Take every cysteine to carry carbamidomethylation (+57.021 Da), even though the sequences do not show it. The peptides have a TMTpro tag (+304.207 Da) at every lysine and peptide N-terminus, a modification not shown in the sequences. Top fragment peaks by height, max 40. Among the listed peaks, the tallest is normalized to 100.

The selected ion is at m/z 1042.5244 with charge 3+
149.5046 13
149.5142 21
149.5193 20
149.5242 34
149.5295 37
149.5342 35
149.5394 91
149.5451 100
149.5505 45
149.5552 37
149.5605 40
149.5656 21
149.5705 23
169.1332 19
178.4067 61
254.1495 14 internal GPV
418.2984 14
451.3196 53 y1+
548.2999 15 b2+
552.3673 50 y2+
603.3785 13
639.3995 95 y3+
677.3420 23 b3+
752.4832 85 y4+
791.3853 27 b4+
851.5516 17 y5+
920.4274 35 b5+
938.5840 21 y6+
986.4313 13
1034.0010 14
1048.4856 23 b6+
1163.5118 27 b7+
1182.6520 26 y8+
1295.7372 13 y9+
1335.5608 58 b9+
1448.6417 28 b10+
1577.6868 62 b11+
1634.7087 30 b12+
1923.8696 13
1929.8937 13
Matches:
#1 NEENEQDGDLEGPVIDESVLSTK (very strong, 99%)
PTMs: only the fixed ones; Chemical formula: C119[13C]14H215N29[15N]4O52; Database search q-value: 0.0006

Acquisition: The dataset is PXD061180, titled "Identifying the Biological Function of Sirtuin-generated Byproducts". Species: Homo sapiens. The proteins underwent trypsin digestion. Data were collected with HCD fragmentation on Orbitrap Fusion Lumos.